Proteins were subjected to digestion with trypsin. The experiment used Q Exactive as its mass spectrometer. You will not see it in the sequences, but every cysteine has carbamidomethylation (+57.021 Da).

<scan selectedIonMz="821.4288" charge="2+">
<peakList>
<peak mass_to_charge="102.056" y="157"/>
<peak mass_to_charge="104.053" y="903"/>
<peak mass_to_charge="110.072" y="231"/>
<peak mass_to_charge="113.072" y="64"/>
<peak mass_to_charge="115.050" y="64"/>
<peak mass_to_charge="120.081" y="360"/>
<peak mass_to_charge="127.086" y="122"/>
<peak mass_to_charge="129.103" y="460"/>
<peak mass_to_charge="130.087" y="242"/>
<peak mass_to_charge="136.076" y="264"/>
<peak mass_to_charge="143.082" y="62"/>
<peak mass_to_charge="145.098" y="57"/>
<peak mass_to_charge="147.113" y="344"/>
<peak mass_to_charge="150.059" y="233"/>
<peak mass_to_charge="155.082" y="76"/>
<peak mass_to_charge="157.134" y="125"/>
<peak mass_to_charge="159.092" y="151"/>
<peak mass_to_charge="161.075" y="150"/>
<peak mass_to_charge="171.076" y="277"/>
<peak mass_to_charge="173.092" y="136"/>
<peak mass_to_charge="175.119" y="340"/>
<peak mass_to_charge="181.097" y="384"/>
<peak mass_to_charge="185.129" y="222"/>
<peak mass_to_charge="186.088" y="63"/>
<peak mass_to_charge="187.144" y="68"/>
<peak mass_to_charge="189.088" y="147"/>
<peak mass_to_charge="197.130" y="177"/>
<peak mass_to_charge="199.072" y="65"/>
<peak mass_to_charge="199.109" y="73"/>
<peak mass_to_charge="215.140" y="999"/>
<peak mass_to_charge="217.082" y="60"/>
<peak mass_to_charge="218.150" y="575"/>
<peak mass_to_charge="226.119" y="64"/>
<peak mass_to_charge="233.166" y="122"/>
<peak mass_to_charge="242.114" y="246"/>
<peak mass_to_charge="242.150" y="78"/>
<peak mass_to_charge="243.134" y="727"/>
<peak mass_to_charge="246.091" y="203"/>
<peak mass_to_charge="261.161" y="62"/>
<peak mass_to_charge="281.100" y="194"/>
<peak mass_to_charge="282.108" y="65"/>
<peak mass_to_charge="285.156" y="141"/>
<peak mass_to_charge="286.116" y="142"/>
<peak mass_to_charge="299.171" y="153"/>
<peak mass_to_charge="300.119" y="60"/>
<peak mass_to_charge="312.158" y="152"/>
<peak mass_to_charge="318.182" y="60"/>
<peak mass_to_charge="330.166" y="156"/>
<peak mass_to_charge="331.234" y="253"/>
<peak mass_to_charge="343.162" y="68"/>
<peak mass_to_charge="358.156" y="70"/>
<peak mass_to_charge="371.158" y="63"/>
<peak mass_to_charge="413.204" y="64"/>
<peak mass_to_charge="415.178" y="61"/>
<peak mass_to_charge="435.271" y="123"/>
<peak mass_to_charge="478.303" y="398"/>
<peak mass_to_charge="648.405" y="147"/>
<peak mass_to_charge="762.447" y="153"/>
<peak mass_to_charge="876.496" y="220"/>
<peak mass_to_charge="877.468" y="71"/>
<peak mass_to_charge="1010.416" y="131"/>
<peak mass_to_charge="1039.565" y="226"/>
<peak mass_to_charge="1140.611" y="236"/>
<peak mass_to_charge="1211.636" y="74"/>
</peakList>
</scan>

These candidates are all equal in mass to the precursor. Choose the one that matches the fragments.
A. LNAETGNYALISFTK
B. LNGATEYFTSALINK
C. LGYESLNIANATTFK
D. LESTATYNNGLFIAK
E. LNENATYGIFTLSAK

D fits best. Looking at matched b and y ions, we get 2 for A, 2 for B, 1 for C, 12 for D and 2 for E.

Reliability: 99%
Peak annotations: y1 +K (147.113), y2 +A (218.150), y3 +I (331.234), y4 +F (478.303), y6 +GL (648.405), y7 +N (762.447), y8 +N (876.496), y9 +Y (1039.565), y10 +T (1140.611), y11 +A (1211.636), b2 +LE (243.134), b3 +S (330.166), y1-H2O (129.103), y1-NH3 (130.087), b3-H2O (312.158), b4-H2O (413.204), a2 (215.140), internal TA-CO (145.098), internal TA-H2O (155.082), internal IA-CO (157.134), internal ST-H2O (171.076), internal TA (173.092), internal IA (185.129), internal ST (189.088), internal ES-H2O (199.072), internal ES (217.082), internal LF-CO (233.166), internal LF (261.161), internal NGL (285.156), internal NNG (286.116), internal GLF (318.182), Imm-E (102.056), Imm-F (120.081), Imm-Y (136.076)